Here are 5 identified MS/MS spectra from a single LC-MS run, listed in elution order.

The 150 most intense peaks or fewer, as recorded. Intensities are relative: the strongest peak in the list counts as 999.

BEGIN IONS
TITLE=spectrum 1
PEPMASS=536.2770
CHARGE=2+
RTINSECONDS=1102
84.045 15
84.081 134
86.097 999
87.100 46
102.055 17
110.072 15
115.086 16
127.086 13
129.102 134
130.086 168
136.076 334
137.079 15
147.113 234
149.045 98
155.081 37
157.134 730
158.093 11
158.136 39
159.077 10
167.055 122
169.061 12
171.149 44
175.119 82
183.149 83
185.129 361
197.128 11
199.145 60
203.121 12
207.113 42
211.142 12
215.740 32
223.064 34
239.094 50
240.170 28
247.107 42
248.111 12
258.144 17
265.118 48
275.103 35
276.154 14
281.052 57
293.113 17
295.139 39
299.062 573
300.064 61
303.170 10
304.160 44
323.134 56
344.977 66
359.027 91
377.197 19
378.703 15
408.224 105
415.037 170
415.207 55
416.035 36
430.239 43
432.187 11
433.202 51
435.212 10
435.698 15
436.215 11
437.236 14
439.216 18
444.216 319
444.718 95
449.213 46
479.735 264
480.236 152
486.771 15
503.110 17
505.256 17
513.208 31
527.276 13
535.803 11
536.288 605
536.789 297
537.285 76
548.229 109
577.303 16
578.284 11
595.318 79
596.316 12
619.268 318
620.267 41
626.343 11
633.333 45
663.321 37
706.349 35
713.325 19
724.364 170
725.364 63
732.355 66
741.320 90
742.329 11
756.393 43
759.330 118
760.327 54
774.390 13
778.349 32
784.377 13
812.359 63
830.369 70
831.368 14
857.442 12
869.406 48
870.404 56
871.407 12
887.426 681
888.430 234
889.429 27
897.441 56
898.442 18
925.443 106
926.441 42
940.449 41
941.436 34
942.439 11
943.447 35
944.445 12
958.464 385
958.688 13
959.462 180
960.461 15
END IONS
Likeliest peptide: LAYERYEK
Confidence: 99%
Runners-up: nothing close
Precursor mass error: -0.2 ppm
Intensity explained: 59%
Order not fixed by the main ion series: none
Assigned peaks: 84.045: E-H2O immonium, 84.081: K-NH3 immonium, 86.097: L/I immonium, 87.100: L/I immonium isotope, 102.055: E immonium, 129.102: y1-H2O, 130.086: y1-NH3, 136.076: Y immonium, 137.079: Y immonium isotope, 147.113: y1, 157.134: a2, 158.136: a2 isotope, 185.129: b2, 258.144: y2-H2O, 265.118: internal YE-CO, 275.103: internal YE-H2O, 276.154: y2, 293.113: internal YE, 435.212: y6-H2O^2, 435.698: y6-NH3^2, 439.216: y3, 444.216: y6^2, 444.718: y6^2 isotope, 449.213: internal YER, 479.735: y7^2, 480.236: y7^2 isotope, 527.276: precursor-H2O^2, 577.303: y4-H2O, 595.318: y4, 596.316: y4 isotope, 633.333: b5, 706.349: y5-H2O, 724.364: y5, 725.364: y5 isotope, 869.406: y6-H2O, 870.404: y6-NH3, 871.407: y6-NH3 isotope, 887.426: y6, 888.430: y6 isotope, 889.429: y6 2nd isotope, 897.441: a7, 898.442: a7 isotope, 925.443: b7, 926.441: b7 isotope, 940.449: y7-H2O, 941.436: y7-NH3, 942.439: y7-NH3 isotope, 958.464: y7, 959.462: y7 isotope, 960.461: y7 2nd isotope
Likely interfering peptide: EGGPIADEER/2 at m/z 536.75, with 175.119: y1, 304.160: y2, 433.202: y3, 548.229: y4, 619.268: y5, 732.355: y6, 943.447: y9

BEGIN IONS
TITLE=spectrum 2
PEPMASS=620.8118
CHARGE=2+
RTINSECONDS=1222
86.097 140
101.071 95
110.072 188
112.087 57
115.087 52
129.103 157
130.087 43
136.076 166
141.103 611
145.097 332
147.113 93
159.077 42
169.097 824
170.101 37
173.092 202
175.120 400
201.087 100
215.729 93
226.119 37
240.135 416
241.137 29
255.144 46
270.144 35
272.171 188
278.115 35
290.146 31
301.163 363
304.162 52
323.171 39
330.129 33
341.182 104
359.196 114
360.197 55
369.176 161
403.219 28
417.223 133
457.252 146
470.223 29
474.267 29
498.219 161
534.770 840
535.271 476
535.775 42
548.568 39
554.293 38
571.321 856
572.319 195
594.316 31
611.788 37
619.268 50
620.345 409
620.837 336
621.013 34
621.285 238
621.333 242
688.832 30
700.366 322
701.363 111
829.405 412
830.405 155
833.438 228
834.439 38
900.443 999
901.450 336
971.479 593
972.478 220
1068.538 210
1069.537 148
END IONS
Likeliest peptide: TAPAAEEPAVER
Confidence: 99%
Runners-up: nothing close
Precursor mass error: -0.4 ppm
Intensity explained: 71%
Order not fixed by the main ion series: T1-A2, A9-V10
Assigned peaks: 112.087: R-NH3 immonium, 141.103: internal AP-CO, 145.097: a2, 169.097: internal AP, 170.101: internal AP isotope, 173.092: b2, 175.120: y1, 201.087: internal AE, 240.135: internal APA, 241.137: internal APA isotope, 270.144: b3, 304.162: y2, 323.171: b4-H2O, 330.129: internal AEE, 341.182: b4, 369.176: internal PAAE, 474.267: y4, 498.219: internal PAAEE, 534.770: y10^2, 535.271: y10^2 isotope, 535.775: y10^2 2nd isotope, 554.293: y5-NH3, 571.321: y5, 572.319: y5 isotope, 700.366: y6, 701.363: y6 isotope, 829.405: y7, 830.405: y7 isotope, 900.443: y8, 901.450: y8 isotope, 971.479: y9, 972.478: y9 isotope, 1068.538: y10, 1069.537: y10 isotope

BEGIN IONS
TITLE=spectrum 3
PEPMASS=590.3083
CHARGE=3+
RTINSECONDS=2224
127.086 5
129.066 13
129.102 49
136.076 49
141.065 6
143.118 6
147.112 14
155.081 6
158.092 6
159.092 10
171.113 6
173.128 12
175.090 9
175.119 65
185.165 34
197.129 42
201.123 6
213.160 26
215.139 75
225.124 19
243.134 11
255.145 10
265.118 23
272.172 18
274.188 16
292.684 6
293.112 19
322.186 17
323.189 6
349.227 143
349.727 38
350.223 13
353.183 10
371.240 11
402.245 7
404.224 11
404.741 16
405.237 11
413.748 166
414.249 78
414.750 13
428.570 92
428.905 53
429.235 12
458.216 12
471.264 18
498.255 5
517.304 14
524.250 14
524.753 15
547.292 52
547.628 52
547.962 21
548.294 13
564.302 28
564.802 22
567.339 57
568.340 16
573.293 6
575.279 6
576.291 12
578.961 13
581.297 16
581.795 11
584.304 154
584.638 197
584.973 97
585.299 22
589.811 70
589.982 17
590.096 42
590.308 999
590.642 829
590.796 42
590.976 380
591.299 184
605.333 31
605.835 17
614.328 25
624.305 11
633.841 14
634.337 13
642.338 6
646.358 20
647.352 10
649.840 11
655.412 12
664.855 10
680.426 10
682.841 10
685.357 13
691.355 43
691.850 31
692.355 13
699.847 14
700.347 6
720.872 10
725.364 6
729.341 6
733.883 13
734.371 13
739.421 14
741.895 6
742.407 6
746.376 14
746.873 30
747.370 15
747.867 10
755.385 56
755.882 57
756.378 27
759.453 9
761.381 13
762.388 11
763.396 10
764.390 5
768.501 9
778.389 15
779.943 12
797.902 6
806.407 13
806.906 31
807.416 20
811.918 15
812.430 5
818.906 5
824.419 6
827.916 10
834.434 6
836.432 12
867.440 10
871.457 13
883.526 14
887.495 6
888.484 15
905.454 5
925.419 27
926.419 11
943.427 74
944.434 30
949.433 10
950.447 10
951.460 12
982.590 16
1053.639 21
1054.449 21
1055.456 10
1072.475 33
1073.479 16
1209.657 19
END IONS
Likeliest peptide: ELQDRWDEIGRVPR
Confidence: 99%
Runners-up: nothing close
Precursor mass error: +0.8 ppm
Intensity explained: 71%
Order not fixed by the main ion series: Q3-R5, G10-R11
Assigned peaks: 143.118: internal IG-CO, 158.092: y1-NH3, 159.092: W immonium, 171.113: internal IG, 175.119: y1, 197.129: internal VP, 215.139: a2, 225.124: b2-H2O, 243.134: b2, 255.145: y2-NH3, 272.172: y2, 292.684: y5^2, 349.227: y6^2, 349.727: y6^2 isotope, 353.183: b3-H2O, 371.240: y3, 404.741: y7-H2O^2, 405.237: y7-NH3^2, 413.748: y7^2, 414.249: y7^2 isotope, 414.750: y7^2 2nd isotope, 458.216: internal DRW, 471.264: y8^2, 547.292: y13^3, 547.628: y13^3 isotope, 547.962: y13^3 2nd isotope, 548.294: y13^3 3rd isotope, 564.302: y9^2, 564.802: y9^2 isotope, 567.339: y5-NH3, 568.340: y5-NH3 isotope, 584.304: precursor-H2O^3, 584.638: precursor-NH3^3, 584.973: precursor-NH3^3 isotope, 590.308: precursor^3, 590.642: precursor^3 isotope, 590.976: precursor^3 2nd isotope, 624.305: b5-H2O, 633.841: y10-NH3^2, 634.337: y10-NH3^2 isotope, 680.426: y6-NH3, 691.355: y11-NH3^2, 699.847: b11^2, 700.347: b11^2 isotope, 755.385: y12-NH3^2, 755.882: y12-NH3^2 isotope, 756.378: y12-NH3^2 2nd isotope, 797.902: b13^2, 811.918: y13-NH3^2, 925.419: b7-H2O, 926.419: b7-H2O isotope, 943.427: b7, 944.434: b7 isotope, 1072.475: b8, 1073.479: b8 isotope

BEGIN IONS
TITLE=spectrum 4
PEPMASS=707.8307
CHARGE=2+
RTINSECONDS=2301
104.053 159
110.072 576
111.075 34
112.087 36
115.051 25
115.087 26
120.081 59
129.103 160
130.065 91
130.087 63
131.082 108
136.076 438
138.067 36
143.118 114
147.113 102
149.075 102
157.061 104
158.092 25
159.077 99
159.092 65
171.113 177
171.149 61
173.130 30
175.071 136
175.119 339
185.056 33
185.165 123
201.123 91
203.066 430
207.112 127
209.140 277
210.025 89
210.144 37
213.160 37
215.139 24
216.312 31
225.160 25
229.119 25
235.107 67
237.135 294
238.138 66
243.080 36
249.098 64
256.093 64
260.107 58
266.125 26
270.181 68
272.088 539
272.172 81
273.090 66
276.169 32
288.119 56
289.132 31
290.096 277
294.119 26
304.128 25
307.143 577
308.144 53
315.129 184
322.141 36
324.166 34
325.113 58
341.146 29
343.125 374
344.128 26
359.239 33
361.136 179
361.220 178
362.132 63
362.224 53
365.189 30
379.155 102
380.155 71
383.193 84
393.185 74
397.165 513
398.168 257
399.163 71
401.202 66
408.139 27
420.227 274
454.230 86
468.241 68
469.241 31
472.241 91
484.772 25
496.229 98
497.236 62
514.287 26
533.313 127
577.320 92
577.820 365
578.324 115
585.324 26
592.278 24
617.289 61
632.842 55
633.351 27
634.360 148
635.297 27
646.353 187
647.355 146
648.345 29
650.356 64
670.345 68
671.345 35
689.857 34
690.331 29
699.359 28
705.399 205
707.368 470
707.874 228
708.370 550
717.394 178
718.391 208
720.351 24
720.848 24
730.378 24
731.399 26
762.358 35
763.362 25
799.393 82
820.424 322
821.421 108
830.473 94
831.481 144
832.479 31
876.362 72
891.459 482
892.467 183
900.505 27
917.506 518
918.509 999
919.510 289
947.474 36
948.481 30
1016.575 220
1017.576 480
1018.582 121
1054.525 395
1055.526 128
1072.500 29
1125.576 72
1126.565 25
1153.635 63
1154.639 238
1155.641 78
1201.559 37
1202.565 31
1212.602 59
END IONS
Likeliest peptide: SDSAYADATLIC(cam)K
Confidence: 99%
Runners-up: nothing close
Precursor mass error: +1.6 ppm
Intensity explained: 31%
Order not fixed by the main ion series: S1-D2
Assigned peaks: 129.103: y1-H2O, 130.087: y1-NH3, 136.076: Y immonium, 147.113: y1, 175.071: a2, 185.056: b2-H2O, 203.066: b2, 272.088: b3-H2O, 273.090: b3-H2O isotope, 288.119: internal DAT, 289.132: y2-H2O, 290.096: b3, 304.128: internal SAY-H2O, 307.143: y2, 308.144: y2 isotope, 322.141: internal SAY, 343.125: b4-H2O, 344.128: b4-H2O isotope, 361.136: b4, 401.202: internal DATL, 420.227: y3, 533.313: y4, 634.360: y5, 705.399: y6, 820.424: y7, 821.421: y7 isotope, 891.459: y8, 892.467: y8 isotope, 1054.525: y9, 1055.526: y9 isotope, 1212.602: y11

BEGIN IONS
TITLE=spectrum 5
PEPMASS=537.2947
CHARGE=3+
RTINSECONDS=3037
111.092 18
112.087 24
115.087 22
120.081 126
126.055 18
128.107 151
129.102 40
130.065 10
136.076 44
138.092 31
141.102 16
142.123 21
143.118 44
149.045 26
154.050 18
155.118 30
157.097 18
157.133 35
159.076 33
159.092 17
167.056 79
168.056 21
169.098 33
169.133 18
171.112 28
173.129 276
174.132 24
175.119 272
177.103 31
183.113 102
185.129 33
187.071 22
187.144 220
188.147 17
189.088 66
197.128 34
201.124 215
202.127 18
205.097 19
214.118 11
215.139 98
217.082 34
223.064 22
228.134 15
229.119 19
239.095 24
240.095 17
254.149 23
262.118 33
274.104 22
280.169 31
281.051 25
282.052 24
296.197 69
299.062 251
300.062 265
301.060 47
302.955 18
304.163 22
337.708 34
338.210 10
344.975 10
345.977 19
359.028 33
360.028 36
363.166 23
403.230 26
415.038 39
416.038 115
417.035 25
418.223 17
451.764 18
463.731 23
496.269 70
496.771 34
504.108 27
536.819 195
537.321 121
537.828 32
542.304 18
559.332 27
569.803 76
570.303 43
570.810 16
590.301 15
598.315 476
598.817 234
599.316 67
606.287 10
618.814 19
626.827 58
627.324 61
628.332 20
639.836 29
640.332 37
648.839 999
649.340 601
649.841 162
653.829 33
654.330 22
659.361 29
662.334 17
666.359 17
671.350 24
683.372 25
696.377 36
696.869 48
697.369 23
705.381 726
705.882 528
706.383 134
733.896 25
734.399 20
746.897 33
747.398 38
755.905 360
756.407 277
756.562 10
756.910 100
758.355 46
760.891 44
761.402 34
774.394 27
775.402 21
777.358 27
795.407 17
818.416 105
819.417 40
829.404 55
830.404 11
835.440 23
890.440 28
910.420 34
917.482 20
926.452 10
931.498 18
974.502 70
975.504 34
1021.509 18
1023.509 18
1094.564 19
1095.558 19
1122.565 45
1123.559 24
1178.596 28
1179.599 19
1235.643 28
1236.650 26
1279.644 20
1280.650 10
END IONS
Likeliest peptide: VTITGFGVFERVER
Confidence: 99%
Runners-up: nothing close
Precursor mass error: -0.1 ppm
Intensity explained: 69%
Order not fixed by the main ion series: G7-V8, F9-E10
Assigned peaks: 112.087: R-NH3 immonium, 120.081: F immonium, 129.102: internal GV-CO, 157.097: internal GV, 159.076: internal TG, 173.129: a2, 174.132: a2 isotope, 175.119: y1, 177.103: internal GF-CO, 183.113: b2-H2O, 187.144: internal TI-CO, 188.147: internal TI-CO isotope, 197.128: internal TI-H2O, 201.124: b2, 202.127: b2 isotope, 205.097: internal GF, 215.139: internal TI, 229.119: internal VE, 262.118: internal GFG, 280.169: y4^2, 296.197: b3-H2O, 304.163: y2, 363.166: internal TGFG, 403.230: y3, 418.223: y6^2, 496.269: y8^2, 496.771: y8^2 isotope, 542.304: y4-NH3, 559.332: y4, 569.803: y9^2, 570.303: y9^2 isotope, 570.810: y9^2 2nd isotope, 598.315: y10^2, 598.817: y10^2 isotope, 599.316: y10^2 2nd isotope, 639.836: y11-H2O^2, 640.332: y11-H2O^2 isotope, 648.839: y11^2, 649.340: y11^2 isotope, 649.841: y11^2 2nd isotope, 671.350: y5-NH3, 696.377: y12-H2O^2, 696.869: y12-NH3^2, 697.369: y12-NH3^2 isotope, 705.381: y12^2, 705.882: y12^2 isotope, 706.383: y12^2 2nd isotope, 746.897: y13-H2O^2, 747.398: y13-NH3^2, 755.905: y13^2, 756.407: y13^2 isotope, 756.910: y13^2 2nd isotope, 818.416: y6-NH3, 819.417: y6-NH3 isotope, 835.440: y6, 917.482: y7-NH3, 974.502: y8-NH3, 975.504: y8-NH3 isotope, 1178.596: y10-NH3, 1179.599: y10-NH3 isotope, 1279.644: y11-NH3, 1280.650: y11-NH3 isotope

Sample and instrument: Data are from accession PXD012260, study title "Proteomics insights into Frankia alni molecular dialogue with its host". Species of origin: Frankia alni ACN14a. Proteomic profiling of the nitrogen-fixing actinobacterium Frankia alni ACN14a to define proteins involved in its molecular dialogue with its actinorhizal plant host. The sample: strain: ACN14a. Digestion was done with trypsin. The peptides were measured on Q Exactive.